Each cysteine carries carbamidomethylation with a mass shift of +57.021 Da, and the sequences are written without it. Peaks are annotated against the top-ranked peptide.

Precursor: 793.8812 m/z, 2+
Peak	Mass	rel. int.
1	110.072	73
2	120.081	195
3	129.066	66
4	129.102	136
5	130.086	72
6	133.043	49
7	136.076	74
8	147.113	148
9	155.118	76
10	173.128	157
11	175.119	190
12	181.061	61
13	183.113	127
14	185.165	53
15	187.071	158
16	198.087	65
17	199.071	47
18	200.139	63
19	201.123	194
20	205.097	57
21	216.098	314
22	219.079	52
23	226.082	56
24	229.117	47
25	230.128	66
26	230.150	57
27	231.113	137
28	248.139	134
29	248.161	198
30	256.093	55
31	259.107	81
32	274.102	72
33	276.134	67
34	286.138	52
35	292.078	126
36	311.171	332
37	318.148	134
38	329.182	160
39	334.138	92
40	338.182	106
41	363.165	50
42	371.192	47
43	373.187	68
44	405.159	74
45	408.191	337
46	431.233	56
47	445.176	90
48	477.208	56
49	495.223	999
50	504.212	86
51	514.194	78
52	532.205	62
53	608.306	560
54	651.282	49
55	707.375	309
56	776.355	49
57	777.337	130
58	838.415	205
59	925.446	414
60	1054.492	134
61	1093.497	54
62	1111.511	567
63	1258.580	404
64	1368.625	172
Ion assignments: y1+ +K (147.113), y2+ +T (248.161), y3+ +C (408.191), y4+ +S (495.223), y5+ +I (608.306), y6+ +V (707.375), y7+ +M (838.415), y8+ +S (925.446), y9+ +E (1054.492), y10+ +G (1111.511), y11+ +F (1258.580), b2+ +LS (201.123), b3+ +Q (329.182), y1-H2O+ (129.102), y1-NH3+ (130.086), y2-H2O+ (230.150), y4-H2O+ (477.208), y10-H2O+ (1093.497), y12-H2O+ (1368.625), b2-H2O+ (183.113), b3-H2O+ (311.171), a2+ (173.128), GE internal (187.071), SQ-H2O internal (198.087), FG internal (205.097), SQ internal (216.098), SM internal (219.079), QF-CO internal (248.139), GES-H2O internal (256.093), GES internal (274.102), QF internal (276.134), SMV internal (318.148), FGE internal (334.138), SQF internal (363.165), SMVI internal (431.233), immonium F (120.081), immonium C(cam) (133.043)
Candidates:
  LSQFGESMVISCTK (confidence 0.99)
Mods: only the fixed ones | Molecular formula: C67H111N17O23S2 | Explained intensity: 78% | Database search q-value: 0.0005 | Observed mass: 1585.748 Da | Stretches of unproven order: L1-S2

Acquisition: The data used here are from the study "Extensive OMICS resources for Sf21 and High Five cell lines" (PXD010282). The study's record names Spodoptera frugiperda and Trichoplusia ni. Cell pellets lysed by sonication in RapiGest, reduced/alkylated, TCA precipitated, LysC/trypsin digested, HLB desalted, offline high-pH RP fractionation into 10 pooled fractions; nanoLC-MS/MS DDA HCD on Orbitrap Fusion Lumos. Conditions of this sample: strain: Sf21; material: cells; extract: tryptic peptides, high pH reversed-phase prefractionated; method: MaxQuant Andromeda peak list, HCD FTMS. The peptides result from digestion with trypsin. Note that fragments of known charge are reported as if singly charged.